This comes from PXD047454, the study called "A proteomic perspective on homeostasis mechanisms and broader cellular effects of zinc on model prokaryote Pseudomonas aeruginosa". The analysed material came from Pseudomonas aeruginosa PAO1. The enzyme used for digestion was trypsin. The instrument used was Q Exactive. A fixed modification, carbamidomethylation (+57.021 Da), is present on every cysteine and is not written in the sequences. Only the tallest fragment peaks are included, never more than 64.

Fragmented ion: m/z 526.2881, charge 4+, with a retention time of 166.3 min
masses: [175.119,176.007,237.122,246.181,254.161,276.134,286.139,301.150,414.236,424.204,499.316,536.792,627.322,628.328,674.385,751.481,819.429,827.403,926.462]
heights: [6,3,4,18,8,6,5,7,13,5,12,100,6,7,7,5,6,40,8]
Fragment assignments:
- 536.792: y(9)++
- 246.181: y(2)
- 414.236: b(4)
- 254.161: PR internal
- 301.150: b(3)
- 674.385: b(6)
- 819.429: y(7)
- 276.134: FQ internal
- 627.322: PRPFE internal
- 286.139: GDL internal
Interpretation: KGDLLFQIDPRPFEAEVK (0.90)
Modified residues: none; Molecular formula: C97H152N24O28; Calculated monoisotopic mass: 2101.1208 Da; Precursor mass error: +1.2 ppm; Explained intensity: 66%; Bond coverage: 6 of 17; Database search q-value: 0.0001; Source protein: Resistance-Nodulation-Cell Division (RND) multidrug efflux membrane fusion protein MexE (mexE, Q9I0Y9); Residues: 88-105; Protein's organism: Pseudomonas aeruginosa; Residues whose order the peaks leave open: K1-D3, L5-F6, Q7-D9, P10-R11, P12-E16, V17-K18